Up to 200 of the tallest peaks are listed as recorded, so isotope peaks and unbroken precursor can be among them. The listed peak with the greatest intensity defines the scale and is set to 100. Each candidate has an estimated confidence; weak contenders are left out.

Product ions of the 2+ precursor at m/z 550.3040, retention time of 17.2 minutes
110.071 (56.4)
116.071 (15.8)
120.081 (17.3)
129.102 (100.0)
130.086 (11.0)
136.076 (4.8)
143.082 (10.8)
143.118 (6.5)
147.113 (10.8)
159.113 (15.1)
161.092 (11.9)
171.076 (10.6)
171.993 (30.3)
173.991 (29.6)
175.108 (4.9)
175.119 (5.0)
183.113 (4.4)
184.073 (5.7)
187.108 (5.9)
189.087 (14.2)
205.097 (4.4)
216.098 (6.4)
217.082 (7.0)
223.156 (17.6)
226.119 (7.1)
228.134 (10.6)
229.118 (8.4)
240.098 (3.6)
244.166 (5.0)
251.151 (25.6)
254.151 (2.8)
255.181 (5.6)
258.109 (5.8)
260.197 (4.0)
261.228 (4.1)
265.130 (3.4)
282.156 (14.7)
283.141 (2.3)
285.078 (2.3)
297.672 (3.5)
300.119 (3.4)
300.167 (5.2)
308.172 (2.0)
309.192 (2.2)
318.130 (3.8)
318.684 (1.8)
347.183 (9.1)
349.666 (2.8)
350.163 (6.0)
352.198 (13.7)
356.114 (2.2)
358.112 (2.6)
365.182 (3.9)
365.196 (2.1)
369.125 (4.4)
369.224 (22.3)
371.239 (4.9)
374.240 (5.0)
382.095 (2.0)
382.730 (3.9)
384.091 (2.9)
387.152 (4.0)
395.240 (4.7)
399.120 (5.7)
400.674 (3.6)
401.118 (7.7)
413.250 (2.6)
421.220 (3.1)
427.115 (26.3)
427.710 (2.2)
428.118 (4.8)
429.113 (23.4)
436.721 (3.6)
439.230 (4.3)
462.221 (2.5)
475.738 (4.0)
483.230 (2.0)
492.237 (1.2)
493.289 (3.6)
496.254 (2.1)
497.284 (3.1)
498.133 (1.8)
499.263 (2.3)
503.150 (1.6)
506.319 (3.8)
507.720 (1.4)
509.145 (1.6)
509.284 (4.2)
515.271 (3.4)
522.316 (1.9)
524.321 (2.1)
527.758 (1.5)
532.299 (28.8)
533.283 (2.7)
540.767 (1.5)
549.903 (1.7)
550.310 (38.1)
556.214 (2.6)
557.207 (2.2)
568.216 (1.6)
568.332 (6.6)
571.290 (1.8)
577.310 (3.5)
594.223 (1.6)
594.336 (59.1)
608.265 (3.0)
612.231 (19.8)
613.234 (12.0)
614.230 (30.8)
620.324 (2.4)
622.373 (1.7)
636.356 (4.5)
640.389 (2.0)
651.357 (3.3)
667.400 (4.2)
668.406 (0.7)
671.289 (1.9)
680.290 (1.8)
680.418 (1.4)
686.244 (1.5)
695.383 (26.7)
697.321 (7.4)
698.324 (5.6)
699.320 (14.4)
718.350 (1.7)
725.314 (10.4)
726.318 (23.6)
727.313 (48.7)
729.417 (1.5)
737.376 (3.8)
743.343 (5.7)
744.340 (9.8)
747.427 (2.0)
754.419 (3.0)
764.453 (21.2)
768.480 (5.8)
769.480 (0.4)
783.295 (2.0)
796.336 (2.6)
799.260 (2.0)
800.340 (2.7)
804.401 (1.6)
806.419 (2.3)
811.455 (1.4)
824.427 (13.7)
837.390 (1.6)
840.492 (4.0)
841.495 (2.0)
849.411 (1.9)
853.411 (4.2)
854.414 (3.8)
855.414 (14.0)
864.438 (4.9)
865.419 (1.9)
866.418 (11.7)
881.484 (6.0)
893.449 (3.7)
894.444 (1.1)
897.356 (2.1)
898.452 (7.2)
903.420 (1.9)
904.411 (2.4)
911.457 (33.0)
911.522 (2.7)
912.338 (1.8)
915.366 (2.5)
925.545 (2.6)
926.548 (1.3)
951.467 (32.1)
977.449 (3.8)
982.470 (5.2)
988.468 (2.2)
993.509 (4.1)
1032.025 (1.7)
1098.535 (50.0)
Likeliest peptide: STFPVHRQK
P(correct): 90%
Runners-up: none found
PTMs: none
Chemical formula: C49H78N16O13
Precursor error: +0.0 ppm
Intensity explained: 19%
Backbone bonds with an ion: 5 of 8
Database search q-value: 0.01
Protein match: Intraflagellar transport protein 122 homolog (IFT122, Q9HBG6)
Organism: Homo sapiens
Measured neutral mass: 1098.593 Da
Annotation:
m/z 147.113: y1+
m/z 568.332: y4+
m/z 667.400: y5+
m/z 764.453: y6+
m/z 382.730: y6++
m/z 911.522: y7+
m/z 189.087: b2+
m/z 129.102: y1-H2O+
m/z 130.086: y1-NH3+
m/z 747.427: y6-NH3+
m/z 171.076: b2-H2O+
m/z 161.092: a2+
m/z 110.071: imm. H
m/z 120.081: imm. F
m/z 668.406: y5+ M+1

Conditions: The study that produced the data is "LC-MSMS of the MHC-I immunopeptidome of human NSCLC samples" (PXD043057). Sample from Homo sapiens. Conditions of this sample: material: lung tumor tissue; clinical group: non-small cell lung carcinoma; extract: MHC class I immunoprecipitation (W6/32), eluted peptides. Take into account that no protease digestion was applied to these peptides. The instrument in this experiment was orbitrap.